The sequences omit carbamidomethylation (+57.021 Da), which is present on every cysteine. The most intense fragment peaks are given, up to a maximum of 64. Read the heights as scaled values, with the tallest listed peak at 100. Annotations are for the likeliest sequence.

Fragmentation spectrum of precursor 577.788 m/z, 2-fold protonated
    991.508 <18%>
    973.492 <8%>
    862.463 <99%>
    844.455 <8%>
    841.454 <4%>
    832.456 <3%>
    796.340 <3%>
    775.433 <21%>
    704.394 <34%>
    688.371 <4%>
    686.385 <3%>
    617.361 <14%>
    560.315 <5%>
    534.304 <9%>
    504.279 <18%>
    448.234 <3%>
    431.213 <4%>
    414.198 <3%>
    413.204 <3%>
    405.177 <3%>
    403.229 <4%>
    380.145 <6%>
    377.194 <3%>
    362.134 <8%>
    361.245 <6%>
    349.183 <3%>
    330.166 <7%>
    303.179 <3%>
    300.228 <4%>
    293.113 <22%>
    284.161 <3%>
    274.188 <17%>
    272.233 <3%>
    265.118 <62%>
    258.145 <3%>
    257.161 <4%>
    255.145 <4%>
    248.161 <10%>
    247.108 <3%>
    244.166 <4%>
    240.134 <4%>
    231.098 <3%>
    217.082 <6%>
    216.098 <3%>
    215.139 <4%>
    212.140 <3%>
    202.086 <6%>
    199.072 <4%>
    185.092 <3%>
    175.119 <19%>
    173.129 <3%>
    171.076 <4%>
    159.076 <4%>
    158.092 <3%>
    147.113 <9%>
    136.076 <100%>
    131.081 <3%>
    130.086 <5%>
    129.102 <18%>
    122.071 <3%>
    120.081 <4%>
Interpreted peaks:
- 131.081: int(SA-CO)
- 136.076: imm Y
- 158.092: y1-NH3
- 159.076: int(SA)
- 175.119: y1
- 199.072: int(ES-H2O)
- 215.139: int(LT)
- 217.082: int(ES)
- 231.098: int(TE)
- 257.161: y2-NH3
- 265.118: a2
- 274.188: y2
- 293.113: b2
- 330.166: int(TEV)
- 362.134: b3-H2O
- 380.145: b3
- 403.229: y3
- 431.213: int(SLTE)
- 504.279: y4
- 617.361: y5
- 686.385: y6-H2O
- 704.394: y6
- 775.433: y7
- 844.455: y8-H2O
- 862.463: y8
- 973.492: y9-H2O
- 991.508: y9
Candidate sequences:
#1 YESASLTEVR, 99%
PTMs: none | Molecular formula: C49H79N13O19 | Calculated monoisotopic mass: 1153.5615 Da | Backbone bonds with an ion: 9 of 9 | Protein match: Alpha-actinin-2 (ACTN2, P35609) | Position in protein: 429-438 | Neutral mass: 1153.561 Da | Residues the ladder does not order: none

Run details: Organism: Homo sapiens. Recorded for this sample: clinical group: histologically normal; time: fetal; material: heart; extract: basic reversed-phase peptide fractionation; method: basic reversed-phase fractionation, LTQ Orbitrap Elite; fraction: 02. For these spectra the fragmentation method was HCD.